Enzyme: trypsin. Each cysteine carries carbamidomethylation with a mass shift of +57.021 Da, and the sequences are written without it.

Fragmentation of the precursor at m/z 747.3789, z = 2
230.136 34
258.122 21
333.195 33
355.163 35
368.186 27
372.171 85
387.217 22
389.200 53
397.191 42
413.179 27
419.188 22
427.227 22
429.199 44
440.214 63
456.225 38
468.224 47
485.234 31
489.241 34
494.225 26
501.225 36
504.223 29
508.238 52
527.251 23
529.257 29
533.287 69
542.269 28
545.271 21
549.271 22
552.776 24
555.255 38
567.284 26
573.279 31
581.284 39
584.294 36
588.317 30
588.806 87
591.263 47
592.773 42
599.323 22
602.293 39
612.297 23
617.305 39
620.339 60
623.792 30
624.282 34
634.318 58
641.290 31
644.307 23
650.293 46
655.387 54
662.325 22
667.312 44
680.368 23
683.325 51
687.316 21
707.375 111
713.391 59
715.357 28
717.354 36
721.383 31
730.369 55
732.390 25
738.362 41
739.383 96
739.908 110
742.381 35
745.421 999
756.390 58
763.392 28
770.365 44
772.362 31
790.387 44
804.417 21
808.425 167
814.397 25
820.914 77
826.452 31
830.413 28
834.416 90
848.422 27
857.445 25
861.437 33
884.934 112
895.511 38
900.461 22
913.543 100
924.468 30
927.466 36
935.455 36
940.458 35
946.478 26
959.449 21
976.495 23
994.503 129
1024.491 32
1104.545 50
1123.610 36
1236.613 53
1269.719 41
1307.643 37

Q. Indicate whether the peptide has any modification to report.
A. Modifications to report: none.

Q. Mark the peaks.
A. 258.12 (b2); 333.20 (y2); 372.17 (b3); 489.24 (y8-NH3²⁺); 552.78 (y9-H2O²⁺); 620.34 (y5); 707.38 (y6); 738.36 (prec-H2O²⁺); 808.43 (y7); 976.50 (y8-H2O); 994.50 (y8); 1104.55 (y9-H2O); 1236.61 (y10); 1307.64 (y11)

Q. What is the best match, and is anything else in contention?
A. WANQWTSSSLWK
Estimated confidence: very likely, 90%
Other possibilities: n/a

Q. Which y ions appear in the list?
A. y2, y5, y6, y7, y8, y10 and y11.

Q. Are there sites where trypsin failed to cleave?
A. Missed sites: 0.

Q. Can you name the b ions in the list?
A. b2 and b3.

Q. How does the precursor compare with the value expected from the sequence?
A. m/z calculated: 747.3622. Resulting error: +22.3 ppm.